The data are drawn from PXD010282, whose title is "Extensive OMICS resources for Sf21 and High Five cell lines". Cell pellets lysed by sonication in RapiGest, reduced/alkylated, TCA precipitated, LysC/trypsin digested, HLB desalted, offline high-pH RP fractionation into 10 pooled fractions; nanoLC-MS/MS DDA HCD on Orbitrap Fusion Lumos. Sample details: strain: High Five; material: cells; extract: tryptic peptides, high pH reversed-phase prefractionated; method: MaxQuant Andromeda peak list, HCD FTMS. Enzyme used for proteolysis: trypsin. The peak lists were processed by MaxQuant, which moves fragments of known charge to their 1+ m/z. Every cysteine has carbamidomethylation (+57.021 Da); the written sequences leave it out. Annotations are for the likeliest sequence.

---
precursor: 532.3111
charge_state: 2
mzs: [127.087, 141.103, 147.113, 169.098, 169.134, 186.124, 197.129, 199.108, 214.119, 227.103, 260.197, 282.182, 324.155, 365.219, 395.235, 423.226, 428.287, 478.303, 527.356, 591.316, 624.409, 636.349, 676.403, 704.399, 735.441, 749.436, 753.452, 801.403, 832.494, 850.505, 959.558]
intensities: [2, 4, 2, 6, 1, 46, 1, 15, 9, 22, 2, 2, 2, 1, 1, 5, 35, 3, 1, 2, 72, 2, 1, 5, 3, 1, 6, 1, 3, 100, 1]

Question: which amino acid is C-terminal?
Lysine, written K.

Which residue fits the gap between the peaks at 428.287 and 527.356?
A gap of 99.069 fits valine (V), residue mass 99.068.

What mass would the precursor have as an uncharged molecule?
The neutral mass is 1062.608 Da, from (m/z − 1.00728) × 2.

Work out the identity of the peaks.
147.113 = y1 +K | 260.197 = y2 +L | 428.287 = y4 +PA | 527.356 = y5 +V | 624.409 = y6 +P | 753.452 = y7 +E | 850.505 = y8 +P | 214.119 = b2 +NV | 735.441 = y7-H2O | 832.494 = y8-H2O | 186.124 = a2 | 141.103 = internal-PA-CO | 169.098 = internal-PA | 169.134 = internal-VP-CO | 197.129 = internal-VP | 199.108 = internal-PE-CO | 227.103 = internal-PE | 282.182 = internal-PAL | 324.155 = internal-PEP | 365.219 = internal-PVPA | 423.226 = internal-VPEP | 478.303 = internal-PVPAL | 591.316 = internal-PEPVPA

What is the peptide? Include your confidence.
1) NVPEPVPALK (confident, 99%)